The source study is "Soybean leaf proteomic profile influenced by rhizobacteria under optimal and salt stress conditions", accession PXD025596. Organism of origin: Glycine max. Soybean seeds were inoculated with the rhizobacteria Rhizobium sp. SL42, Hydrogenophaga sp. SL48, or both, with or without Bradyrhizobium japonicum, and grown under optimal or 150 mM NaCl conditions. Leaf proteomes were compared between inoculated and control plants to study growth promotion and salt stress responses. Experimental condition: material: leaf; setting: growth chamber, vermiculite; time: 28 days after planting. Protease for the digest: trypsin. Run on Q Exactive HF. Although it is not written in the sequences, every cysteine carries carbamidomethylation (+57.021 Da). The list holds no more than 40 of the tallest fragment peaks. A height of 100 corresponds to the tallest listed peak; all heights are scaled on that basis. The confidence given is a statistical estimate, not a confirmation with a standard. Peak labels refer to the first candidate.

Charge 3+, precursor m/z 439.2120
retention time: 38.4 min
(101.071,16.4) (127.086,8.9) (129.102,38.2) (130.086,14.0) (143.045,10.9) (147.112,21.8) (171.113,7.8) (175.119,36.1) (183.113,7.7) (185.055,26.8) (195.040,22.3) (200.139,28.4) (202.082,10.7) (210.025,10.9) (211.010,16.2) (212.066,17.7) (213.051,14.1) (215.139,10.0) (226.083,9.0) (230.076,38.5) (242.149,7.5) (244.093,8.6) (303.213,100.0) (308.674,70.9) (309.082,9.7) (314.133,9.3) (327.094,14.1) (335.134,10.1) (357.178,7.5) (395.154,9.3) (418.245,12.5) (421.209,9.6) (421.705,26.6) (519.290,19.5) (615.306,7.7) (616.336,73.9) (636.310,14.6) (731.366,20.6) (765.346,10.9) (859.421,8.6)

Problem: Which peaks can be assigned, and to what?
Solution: {"175.119": "y1", "303.213": "y2", "519.290": "y4", "616.336": "y5", "308.674": "y5++", "731.366": "y6", "859.421": "y7", "230.076": "b2", "357.178": "y6-H2O++", "421.209": "y7-H2O++", "421.705": "y7-NH3++", "212.066": "b2-H2O", "213.051": "b2-NH3", "327.094": "b3-NH3", "202.082": "a2", "242.149": "int(LQ)", "244.093": "int(QD)", "314.133": "int(DPT)", "101.071": "imm(Q)"}

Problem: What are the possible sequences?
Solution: DNNLQDPTDKR [99%]

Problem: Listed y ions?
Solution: y1, y2, y4, y5, y6 and y7.

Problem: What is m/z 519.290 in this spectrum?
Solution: Identity of m/z 519.290: y4 - the last 4 residues (TDKR), charge 1+.

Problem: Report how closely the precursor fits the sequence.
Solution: The deviation from the calculated m/z of 439.2127 is -1.7 ppm.